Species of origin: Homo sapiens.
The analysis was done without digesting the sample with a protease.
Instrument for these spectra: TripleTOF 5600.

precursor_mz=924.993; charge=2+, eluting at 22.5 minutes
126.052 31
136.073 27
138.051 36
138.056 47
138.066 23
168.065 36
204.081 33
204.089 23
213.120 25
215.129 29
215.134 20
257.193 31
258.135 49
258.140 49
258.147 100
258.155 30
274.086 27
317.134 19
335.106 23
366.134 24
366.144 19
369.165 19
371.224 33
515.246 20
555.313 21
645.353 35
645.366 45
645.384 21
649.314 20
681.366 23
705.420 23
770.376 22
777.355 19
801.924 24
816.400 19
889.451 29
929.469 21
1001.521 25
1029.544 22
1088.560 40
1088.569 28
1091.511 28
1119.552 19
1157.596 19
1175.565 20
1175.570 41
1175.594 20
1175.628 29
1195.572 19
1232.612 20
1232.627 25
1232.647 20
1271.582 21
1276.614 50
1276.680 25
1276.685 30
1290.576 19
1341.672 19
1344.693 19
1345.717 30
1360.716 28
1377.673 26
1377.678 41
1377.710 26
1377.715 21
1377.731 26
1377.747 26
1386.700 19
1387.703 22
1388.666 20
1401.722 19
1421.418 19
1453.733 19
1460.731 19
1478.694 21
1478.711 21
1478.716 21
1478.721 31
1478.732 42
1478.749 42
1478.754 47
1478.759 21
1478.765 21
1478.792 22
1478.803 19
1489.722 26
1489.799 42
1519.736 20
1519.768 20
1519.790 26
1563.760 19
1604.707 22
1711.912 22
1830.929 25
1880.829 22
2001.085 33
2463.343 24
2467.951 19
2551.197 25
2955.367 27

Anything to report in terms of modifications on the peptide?
The answer is no.

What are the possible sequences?
#1 TGVITTTSSQLDRELID	near certain, 99%

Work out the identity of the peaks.
b(3) = 258.147, b(4) = 371.224, b(6)-H2O = 555.313, y(5) = 645.353, b(15)++ = 801.924, y(8) = 1001.521, y(9) = 1088.560, y(10)-H2O = 1157.596, y(10) = 1175.594, y(11) = 1276.614, b(13) = 1360.716, y(12) = 1377.678, y(13)-H2O = 1460.731, y(13) = 1478.732, b(14) = 1489.722

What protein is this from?
Desmocollin-2 (DSC2, Q02487), residues 301 to 317.

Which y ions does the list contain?
y5, y8, y9, y10, y11, y12 and y13.

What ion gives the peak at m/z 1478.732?
What appears at m/z 1478.732 is y(13), namely the last 13 residues (TTTSSQLDRELID), charge 1+.